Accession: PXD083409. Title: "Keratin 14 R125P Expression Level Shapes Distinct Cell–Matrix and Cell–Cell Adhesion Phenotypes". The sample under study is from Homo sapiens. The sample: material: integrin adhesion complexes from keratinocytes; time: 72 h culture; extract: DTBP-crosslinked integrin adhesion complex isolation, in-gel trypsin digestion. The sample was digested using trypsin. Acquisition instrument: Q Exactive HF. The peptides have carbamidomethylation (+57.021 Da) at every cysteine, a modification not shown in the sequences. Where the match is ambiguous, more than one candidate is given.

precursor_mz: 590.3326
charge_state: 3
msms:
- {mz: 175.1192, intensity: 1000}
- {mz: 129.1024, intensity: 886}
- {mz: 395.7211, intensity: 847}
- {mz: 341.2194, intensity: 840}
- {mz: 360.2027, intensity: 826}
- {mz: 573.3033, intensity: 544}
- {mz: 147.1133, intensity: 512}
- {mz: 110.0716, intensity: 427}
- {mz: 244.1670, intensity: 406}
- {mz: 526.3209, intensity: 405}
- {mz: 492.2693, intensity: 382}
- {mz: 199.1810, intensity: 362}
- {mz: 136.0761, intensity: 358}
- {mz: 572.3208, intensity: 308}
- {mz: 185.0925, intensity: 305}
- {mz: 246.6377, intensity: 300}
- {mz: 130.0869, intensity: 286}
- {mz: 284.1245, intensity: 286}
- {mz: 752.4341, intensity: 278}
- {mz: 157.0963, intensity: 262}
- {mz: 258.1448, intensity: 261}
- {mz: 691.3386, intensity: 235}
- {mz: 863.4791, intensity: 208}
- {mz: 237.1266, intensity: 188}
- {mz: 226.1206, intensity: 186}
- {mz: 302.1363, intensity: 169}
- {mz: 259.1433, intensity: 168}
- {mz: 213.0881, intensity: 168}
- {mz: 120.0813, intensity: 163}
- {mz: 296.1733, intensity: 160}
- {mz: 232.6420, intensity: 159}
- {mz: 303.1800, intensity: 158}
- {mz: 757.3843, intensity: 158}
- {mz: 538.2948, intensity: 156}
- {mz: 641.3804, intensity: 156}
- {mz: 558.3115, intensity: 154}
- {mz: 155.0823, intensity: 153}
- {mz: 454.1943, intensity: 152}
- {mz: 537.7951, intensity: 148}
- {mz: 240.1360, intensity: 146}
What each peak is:
mz,ion
147.1133,y1 +K
244.1670,y2 +P
341.2194,y3 +P
752.4341,y8
492.2693,b4
246.6377,b4^2+
296.1733,b5^2+ +V
360.2027,b6^2+ +Q
395.7211,b7^2+ +A
537.7951,b10^2+ +VQG
129.1024,y1-H2O
130.0869,y1-NH3
155.0823,int. GP
157.0963,int. SP-CO
185.0925,int. SP
240.1360,int. LGS-H2O
258.1448,int. LGS
110.0716,H immonium
538.2948,b10^2+ 13C
Interpretation: RTPHVQAVQGPLGSPPK 99%
Elemental formula: C78H129N25O22
Calculated monoisotopic mass: 1767.9744 Da
Protein: Plectin (PLEC, Q15149)
Species: Homo sapiens
Observed mass: 1767.976 Da